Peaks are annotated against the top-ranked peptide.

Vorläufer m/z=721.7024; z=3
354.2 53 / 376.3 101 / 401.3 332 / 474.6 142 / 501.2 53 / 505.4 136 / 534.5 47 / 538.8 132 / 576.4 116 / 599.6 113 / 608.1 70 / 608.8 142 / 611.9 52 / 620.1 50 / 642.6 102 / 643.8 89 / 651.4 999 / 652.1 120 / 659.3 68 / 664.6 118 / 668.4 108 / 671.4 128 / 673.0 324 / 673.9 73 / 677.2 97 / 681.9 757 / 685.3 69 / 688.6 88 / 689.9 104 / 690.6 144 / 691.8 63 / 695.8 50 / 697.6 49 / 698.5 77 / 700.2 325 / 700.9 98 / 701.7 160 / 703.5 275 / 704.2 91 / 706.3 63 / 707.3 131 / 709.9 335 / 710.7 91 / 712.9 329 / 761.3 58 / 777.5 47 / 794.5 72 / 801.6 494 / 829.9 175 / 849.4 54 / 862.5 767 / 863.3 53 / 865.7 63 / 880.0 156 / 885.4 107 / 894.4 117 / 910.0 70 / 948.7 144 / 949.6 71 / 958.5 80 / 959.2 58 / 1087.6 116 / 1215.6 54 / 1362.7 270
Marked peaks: y1 (376.3) | y2 (505.4) | y5 (801.6) | y5^2 (401.3) | y6 (948.7) | y7^2 (538.8) | y9^2 (651.4) | b5 (761.3) | b6 (862.5) | b8 (1087.6) | b9 (1215.6) | b9^2 (608.8) | b10 (1362.7) | b10^2 (681.9) | b13^2 (829.9) | b14^2 (894.4) | y9-H2O^2 (642.6) | b9-H2O^2 (599.6) | b10-H2O^2 (673.0) | b3 or y3 (576.4) | b6 iso1 (863.3) | y6 iso1 (949.6)
Possible peptides:
#1 (+229.16)-C(+57.02)SVNATPQQM(+15.99)PQAEK(+229.16) (0.99)
PTMs: a TMT 6/10/11-plex tag on the N-terminus, carbamidomethylation on C1, oxidation on M10 and a TMT 6/10/11-plex tag on K15 | Calculated monoisotopic mass: 2162.0866 Da | Share of listed intensity explained: 55% | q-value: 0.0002 | Source protein: Presequence protease, mitochondrial (Pitrm1, Q8K411)

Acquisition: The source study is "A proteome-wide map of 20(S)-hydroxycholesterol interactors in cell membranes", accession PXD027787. Sample source (organism): Mus musculus. A biotinylated, photoreactive chemoproteomics probe mimicking the osteogenic oxysterol 20(S)-hydroxycholesterol was used to map its protein interactors in membranes of living mouse fibroblasts. Probe pulldowns with competition by 20(S)-hydroxycholesterol and related sterols were quantified by TMT multiplexing or label-free analysis. Experimental condition: strain: NIH3T3; material: cell lysate; extract: biotinylated 20(S)-hydroxycholesterol probe pulldown; method: TMT6plex labelling, real-time search. Digestion of the proteins employed trypsin. The peptide ions were fragmented by CID. Low-resolution MS/MS; allow 0.5 m/z on fragment masses.